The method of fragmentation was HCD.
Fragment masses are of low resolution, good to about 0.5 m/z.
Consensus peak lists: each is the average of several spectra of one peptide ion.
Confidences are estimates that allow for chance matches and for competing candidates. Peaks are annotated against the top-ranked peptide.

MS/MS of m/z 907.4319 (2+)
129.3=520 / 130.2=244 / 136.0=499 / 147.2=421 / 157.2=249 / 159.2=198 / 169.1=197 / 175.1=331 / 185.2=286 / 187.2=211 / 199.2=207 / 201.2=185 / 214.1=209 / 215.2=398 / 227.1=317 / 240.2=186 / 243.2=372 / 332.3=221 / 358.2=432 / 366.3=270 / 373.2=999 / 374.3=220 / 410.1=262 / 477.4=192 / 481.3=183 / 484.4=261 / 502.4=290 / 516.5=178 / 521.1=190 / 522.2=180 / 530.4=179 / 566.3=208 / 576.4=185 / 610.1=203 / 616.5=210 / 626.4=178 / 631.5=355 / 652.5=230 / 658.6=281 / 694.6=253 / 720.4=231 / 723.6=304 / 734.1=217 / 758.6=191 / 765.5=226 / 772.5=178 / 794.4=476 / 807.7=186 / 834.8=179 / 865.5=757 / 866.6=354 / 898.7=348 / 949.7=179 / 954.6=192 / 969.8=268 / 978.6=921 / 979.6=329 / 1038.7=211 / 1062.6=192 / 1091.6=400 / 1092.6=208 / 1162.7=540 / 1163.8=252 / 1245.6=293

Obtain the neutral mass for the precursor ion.
By the relation M = (m/z − 1.00728) × 2, M is 1812.849 Da.

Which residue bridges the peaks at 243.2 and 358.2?
Gap of 115.0 observed, consistent with residue mass 115.0 for aspartate (D).

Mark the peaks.
  373.2 y3
  978.6 y8
  865.5 y7
  1162.7 y10
  136.0 Y immonium
  794.4 y6
  358.2 b3
  147.2 y1
  1091.6 y9
  215.2 a2
  243.2 b2
  631.5 y5
  866.6 y7 M+1
  898.7 precursor-H2O²⁺
  979.6 y8 M+1
  723.6 b6
  502.4 y4
  484.4 y4-H2O
  1163.8 y10 M+1
  652.5 b5
  374.3 y3 M+1
  1092.6 y9 M+1
  477.4 a4
  949.7 b8

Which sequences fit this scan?
LEDFM(ox)ALLAYEEPEK [secure]